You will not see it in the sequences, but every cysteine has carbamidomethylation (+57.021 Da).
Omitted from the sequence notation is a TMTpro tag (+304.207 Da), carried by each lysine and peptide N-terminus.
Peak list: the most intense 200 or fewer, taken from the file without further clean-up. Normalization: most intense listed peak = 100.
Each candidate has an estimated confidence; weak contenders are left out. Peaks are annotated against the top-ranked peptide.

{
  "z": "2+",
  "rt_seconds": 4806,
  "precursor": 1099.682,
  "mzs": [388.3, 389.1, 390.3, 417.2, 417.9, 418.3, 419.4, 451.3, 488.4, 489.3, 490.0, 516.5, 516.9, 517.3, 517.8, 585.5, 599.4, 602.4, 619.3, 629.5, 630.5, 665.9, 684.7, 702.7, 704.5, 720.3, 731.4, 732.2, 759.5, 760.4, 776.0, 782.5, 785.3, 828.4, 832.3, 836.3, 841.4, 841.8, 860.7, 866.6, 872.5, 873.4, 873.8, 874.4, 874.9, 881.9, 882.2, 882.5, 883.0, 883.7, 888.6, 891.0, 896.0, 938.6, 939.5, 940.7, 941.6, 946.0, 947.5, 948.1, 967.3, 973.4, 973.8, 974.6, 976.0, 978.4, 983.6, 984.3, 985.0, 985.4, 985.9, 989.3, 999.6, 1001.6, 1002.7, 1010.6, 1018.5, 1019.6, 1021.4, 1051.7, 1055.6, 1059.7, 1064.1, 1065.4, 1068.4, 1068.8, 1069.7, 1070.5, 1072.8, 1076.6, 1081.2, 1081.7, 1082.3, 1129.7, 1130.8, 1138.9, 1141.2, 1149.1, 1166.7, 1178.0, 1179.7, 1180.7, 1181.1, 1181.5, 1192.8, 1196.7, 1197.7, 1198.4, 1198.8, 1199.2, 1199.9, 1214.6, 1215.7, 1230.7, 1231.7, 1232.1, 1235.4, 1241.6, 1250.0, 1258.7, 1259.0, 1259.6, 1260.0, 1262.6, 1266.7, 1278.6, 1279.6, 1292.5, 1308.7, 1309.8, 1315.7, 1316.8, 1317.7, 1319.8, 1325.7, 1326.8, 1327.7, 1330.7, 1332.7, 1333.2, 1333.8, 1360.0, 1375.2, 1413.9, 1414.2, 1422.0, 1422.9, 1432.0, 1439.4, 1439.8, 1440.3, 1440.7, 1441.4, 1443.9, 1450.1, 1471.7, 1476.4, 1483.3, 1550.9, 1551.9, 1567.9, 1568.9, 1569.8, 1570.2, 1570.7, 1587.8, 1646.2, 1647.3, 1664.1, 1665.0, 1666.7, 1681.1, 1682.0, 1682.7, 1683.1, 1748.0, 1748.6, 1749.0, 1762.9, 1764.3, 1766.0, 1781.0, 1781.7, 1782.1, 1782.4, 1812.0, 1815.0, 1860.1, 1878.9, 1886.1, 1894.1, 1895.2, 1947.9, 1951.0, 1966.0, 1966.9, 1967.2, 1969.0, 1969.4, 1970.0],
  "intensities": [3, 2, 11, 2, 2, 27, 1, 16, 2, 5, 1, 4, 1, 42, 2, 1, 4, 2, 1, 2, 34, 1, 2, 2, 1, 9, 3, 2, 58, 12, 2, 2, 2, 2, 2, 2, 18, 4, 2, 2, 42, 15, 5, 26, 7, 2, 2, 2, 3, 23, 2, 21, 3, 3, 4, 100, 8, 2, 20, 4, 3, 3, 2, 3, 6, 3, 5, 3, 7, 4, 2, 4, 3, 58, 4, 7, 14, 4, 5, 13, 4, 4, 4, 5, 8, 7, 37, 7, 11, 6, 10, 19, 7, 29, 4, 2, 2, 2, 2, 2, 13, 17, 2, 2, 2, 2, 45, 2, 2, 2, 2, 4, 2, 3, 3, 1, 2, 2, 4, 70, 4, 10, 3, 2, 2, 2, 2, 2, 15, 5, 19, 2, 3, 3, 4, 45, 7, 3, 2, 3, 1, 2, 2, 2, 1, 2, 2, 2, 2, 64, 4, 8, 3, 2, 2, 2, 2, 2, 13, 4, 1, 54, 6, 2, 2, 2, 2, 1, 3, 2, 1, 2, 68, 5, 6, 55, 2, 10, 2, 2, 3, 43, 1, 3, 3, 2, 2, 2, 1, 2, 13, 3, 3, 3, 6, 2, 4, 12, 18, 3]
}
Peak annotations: y1 +K 451.3, y2 +K 883.7, y3 +G 940.7, y4 +E 1069.7, y5 +Q 1197.7, y6 +E 1326.8, y7 +L 1439.8, y7²⁺ 720.3, y8 +E 1568.9, y9 +L 1682.0, y9²⁺ 841.4, y10 +V 1781.0, y10²⁺ 891.0, b1 +L 418.3, b2 +V 517.3, b3 +L 630.5, b4 +E 759.5, b5 +L 872.5, b6 +E 1001.6, b7 +Q 1129.7, b8 +E 1258.7, b9 +G 1315.7, b10 +K 1748.0, b10²⁺ 874.4, y4-H2O 1051.7, y5-H2O 1179.7, y5-NH3 1180.7, y6-H2O 1308.7, y8-H2O 1550.9, y10-H2O 1762.9, b6-H2O 983.6, a1 390.3, a2 489.3, a3 602.4, a4 731.4, a8 1230.7, b1+i 419.4, b4+i 760.4, b5+i 873.4, y3+i 941.6, b6+i 1002.7, y4+i 1070.5, b7+i 1130.8, b9+i 1316.8, y6+i 1327.7, y8+i 1569.8
Shortlist:
1. LVLELEQEGKK (99%)
Mods: only the fixed ones
Elemental formula: C81[13C]21H175N17[15N]6O28
Monoisotopic mass: 2197.3504 Da
Share of listed intensity explained: 68%
Cleavages seen: 10 of 10
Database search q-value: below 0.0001
Organism: Streptomyces formicae
Measured neutral mass: 2197.349 Da

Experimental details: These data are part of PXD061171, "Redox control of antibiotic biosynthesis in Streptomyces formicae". The sample was obtained from Streptomyces formicae. Conditions of this sample: material: whole-cell biomass; medium: SFM agar; time: 5 days growth. Proteins were subjected to digestion with trypsin. Fragment spectra were generated by CID and measured on Orbitrap Eclipse. MS2 resolution: low (0.5 m/z tolerance).